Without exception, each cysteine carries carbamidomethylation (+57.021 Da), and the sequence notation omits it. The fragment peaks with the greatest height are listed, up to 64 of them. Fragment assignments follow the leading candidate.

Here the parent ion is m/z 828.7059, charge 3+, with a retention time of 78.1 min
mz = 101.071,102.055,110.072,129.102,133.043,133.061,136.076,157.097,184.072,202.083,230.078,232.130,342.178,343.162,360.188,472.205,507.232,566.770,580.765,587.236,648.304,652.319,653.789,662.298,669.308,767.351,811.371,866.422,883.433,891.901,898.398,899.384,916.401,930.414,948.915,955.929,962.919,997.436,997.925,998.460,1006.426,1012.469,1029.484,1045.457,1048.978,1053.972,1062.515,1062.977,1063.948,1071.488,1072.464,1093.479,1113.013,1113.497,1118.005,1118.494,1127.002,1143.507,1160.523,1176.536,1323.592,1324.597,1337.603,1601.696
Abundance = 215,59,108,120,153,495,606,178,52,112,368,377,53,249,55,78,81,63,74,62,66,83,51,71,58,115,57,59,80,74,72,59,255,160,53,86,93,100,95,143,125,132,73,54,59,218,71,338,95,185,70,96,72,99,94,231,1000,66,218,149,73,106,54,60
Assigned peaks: 101.071: immonium Q | 102.055: immonium E | 110.072: immonium H | 129.102: int(VG-CO) | 133.061: y2 | 136.076: immonium Y | 157.097: int(VG) | 202.083: a2 | 230.078: b2 | 232.130: y3 | 342.178: y4-H2O | 343.162: b3 | 360.188: y4 | 472.205: b4 | 507.232: b9++ | 580.765: b10++ | 587.236: b5 | 653.789: b11-NH3++ | 662.298: b11++ | 866.422: y8-NH3 | 898.398: b8-H2O | 899.384: b8-NH3 | 916.401: b8 | 962.919: b15++ | 997.925: b16-NH3++ | 998.460: y9 | 1006.426: b16++ | 1053.972: b17-H2O++ | 1062.977: b17++ | 1071.488: y18++ | 1118.005: b18-H2O++ | 1118.494: b18-NH3++ | 1127.002: b18++ | 1143.507: b10-NH3 | 1160.523: b10 | 1176.536: b19++ | 1323.592: b11 | 1324.597: y11 | 1601.696: b13
Peptide candidates: {"NDLEDKNSPFYYDWHSLQVGG": "99%"}
Elemental formula: C112H154N28O37
Mass error: -2.9 ppm
Matched intensity: 77%
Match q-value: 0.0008
Precursor neutral mass: 2483.096 Da

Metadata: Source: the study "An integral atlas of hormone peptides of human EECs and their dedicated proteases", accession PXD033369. The origin of the sample is Homo sapiens. Conditions of this sample: genotype: CPE knockout. Data were acquired on peptides that had not been treated with a protease. MS instrument: Orbitrap Exploris 480.